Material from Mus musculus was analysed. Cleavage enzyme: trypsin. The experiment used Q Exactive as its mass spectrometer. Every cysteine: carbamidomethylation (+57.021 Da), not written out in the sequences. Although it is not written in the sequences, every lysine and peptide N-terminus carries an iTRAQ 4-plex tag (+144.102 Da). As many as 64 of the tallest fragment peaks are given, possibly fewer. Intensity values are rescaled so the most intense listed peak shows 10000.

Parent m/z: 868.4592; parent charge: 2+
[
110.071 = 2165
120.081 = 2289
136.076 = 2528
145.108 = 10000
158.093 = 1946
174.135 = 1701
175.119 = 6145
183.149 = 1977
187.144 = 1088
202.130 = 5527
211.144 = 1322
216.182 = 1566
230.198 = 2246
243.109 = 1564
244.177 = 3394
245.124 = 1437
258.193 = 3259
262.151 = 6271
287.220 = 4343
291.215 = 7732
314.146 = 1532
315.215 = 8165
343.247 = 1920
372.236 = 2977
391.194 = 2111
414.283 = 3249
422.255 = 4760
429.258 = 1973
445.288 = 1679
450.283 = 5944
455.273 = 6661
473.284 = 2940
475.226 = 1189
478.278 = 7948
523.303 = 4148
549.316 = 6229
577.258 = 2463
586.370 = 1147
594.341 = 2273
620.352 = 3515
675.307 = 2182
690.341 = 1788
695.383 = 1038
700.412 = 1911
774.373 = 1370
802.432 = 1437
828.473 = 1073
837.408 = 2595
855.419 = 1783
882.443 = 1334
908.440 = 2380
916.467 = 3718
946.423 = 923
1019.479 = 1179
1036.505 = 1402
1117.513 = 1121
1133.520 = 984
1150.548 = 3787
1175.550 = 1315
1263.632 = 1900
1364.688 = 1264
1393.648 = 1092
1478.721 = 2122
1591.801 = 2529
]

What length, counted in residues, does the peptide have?
Peptide length = 14 residues.

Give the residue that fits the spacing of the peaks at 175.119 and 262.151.
Between the peaks lies a gap of 87.032, matching serine (S), for which the residue mass is 87.032.

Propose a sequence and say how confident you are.
LNTLNQAFLGEESR 0.99

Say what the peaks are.
145.108 (whole tag), 455.273 (b3-H2O+), 262.151 (y2+), 175.119 (y1+), 1150.548 (y10+), 258.193 (b1+), 372.236 (b2+), 473.284 (b3+), 837.408 (y7+), 577.258 (y5+), 908.440 (y8+), 120.081 (imm F), 230.198 (a1+), 1478.721 (y13+), 391.194 (y3+), 158.093 (y1-NH3+), 700.412 (b5+), 1263.632 (y11+), 690.341 (y6+), 445.288 (a3+), 314.146 (int(NQA)), 245.124 (y2-NH3+), 1036.505 (y9+), 1364.688 (y12+), 1019.479 (y9-NH3+), 586.370 (b4+), 828.473 (b6+), 1133.520 (y10-NH3+)

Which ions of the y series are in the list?
y1, y2, y3, y5, y6, y7, y8, y9, y10, y11, y12 and y13.

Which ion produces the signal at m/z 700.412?
You are looking at b5+ at m/z 700.412, which corresponds to the first 5 residues (LNTLN), charge 1+.